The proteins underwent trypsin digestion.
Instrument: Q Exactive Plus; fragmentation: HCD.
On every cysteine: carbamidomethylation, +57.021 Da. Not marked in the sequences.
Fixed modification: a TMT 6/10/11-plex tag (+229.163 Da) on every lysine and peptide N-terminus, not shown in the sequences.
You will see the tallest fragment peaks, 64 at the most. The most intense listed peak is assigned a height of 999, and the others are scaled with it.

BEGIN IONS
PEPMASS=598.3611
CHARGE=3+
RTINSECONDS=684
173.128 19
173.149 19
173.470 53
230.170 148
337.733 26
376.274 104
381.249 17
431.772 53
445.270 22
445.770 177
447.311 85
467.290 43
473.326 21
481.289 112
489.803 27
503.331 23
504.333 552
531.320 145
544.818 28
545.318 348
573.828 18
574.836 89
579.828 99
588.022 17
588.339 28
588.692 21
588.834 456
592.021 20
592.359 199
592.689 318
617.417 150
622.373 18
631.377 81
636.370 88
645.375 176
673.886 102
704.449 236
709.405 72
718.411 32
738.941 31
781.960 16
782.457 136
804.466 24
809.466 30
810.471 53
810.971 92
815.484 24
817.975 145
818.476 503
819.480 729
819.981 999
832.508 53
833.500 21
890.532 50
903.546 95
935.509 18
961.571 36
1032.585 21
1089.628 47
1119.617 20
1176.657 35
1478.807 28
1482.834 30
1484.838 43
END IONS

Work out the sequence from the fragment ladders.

The precursor at m/z 598.3611, charge 3+, has a neutral mass of 1792.061 Da.

Here is the y series, read from the C-terminus and starting from water plus a proton (19.018):
y1 376.274: +357.256 = K(+229.16)
y2 447.311: +71.037 = A
y3 504.333: +57.022 = G
y4 617.417: +113.084 = L/I
y5 704.449: +87.032 = S
y6 832.508: +128.059 = Q
y7 903.546: +71.038 = A
y8 1032.585: +129.039 = E
y9 1119.617: +87.032 = S
The whole peptide (MH+) lies 673.45 above the last y ion, matching possibly K(+229.16) + S, after taking off the terminal +229.16 (order not shown)

b-ion series, N-terminus onward, starting at 1.007 (a proton):
b 890.532: +889.525 = a gap of unknown composition
b 961.571: +71.039 = A
b 1089.628: +128.057 = Q
b 1176.657: +87.029 = S

Together the steps give <gap 673.45>SEAQSLGAK, with each open stretch written as its mass. I and L are not distinguished.

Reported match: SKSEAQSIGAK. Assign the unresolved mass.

673.45 Da is (+229.16)-SK(+229.16), whose residues add up to 673.453.
Whole peptide: calculated 1792.066 Da, measured 1792.061.

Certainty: secure
Peak identities:
504.333 → y3
588.834 → b7(2+)
545.318 → b6(2+)
592.689 → prec-NH3(3+)
704.449 → y5
592.359 → prec-H2O(3+)
445.770 → b4(2+)
645.375 → b8(2+)
617.417 → y4
230.170 → intact tag
481.289 → b5(2+)
376.274 → y1
673.886 → b9(2+)
579.828 → b7-H2O(2+)
903.546 → y7
636.370 → b8-H2O(2+)
447.311 → y2
709.405 → b10(2+)
832.508 → y6
890.532 → b4
1089.628 → b6
961.571 → b5
1176.657 → b7
738.941 → y10(2+)
337.733 → b2(2+)
815.484 → y6-NH3
1032.585 → y8
1119.617 → y9
381.249 → b3(2+)